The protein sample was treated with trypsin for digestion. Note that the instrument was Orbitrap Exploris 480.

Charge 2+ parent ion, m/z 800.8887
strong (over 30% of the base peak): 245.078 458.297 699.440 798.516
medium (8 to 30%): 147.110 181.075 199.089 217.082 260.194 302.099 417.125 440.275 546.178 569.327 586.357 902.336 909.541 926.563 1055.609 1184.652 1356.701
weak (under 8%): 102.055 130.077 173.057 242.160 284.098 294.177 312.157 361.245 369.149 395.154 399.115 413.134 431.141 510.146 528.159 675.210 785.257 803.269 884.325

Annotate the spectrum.
102.055,immonium E
147.110,y1+
173.057,internal GD
217.082,a2+
245.078,b2+
260.194,y2+
302.099,b3+
361.245,y3+
399.115,b4-H2O+
417.125,b4+
431.141,internal EGDE
458.297,y4+
528.159,b5-H2O+
569.327,y5-NH3+
586.357,y5+
675.210,b6+
699.440,y6+
785.257,b7-H2O+
798.516,y7+
803.269,b7+
884.325,b8-H2O+
902.336,b8+
909.541,y8-NH3+
926.563,y8+
1055.609,y9+
1184.652,y10+
1356.701,y12+

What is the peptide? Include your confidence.
DEGDEEQVLQPTIK
Certainty: confident, 99%

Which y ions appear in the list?
y1, y2, y3, y4, y5, y6, y7, y8, y9, y10 and y12.